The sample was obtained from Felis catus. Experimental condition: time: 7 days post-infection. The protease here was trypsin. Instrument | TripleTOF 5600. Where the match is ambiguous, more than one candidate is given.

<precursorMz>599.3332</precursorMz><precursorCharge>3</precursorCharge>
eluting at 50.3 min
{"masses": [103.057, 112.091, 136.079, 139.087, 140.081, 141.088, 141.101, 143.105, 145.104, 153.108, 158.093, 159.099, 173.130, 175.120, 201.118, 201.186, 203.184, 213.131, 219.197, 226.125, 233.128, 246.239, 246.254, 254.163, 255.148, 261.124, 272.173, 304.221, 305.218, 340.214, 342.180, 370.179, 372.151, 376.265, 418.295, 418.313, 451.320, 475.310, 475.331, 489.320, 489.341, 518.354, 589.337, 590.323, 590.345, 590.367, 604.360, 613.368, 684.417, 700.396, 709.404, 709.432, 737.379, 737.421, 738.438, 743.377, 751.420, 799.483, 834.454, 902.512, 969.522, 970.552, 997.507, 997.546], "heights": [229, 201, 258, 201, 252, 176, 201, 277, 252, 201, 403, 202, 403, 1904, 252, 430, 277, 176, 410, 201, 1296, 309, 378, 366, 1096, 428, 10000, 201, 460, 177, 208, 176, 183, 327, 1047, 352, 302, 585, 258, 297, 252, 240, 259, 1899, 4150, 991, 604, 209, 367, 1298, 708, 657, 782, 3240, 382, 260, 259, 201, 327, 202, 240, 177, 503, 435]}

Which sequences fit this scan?
(itraq8)-LGDFPYVSILDPR (99%)

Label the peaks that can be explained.
158.093 = y1-NH3, 175.120 = y1, 233.128 = int PY-CO, 254.163 = y2-H2O, 255.148 = y2-NH3, 261.124 = int PY, 272.173 = y2, 370.179 = y3-NH3, 418.295 = b1, 475.310 = b2, 590.345 = b3, 613.368 = y5, 700.396 = y6, 737.421 = b4, 799.483 = y7, 834.454 = b5, 997.546 = b6

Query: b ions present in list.
b1, b2, b3, b4, b5 and b6.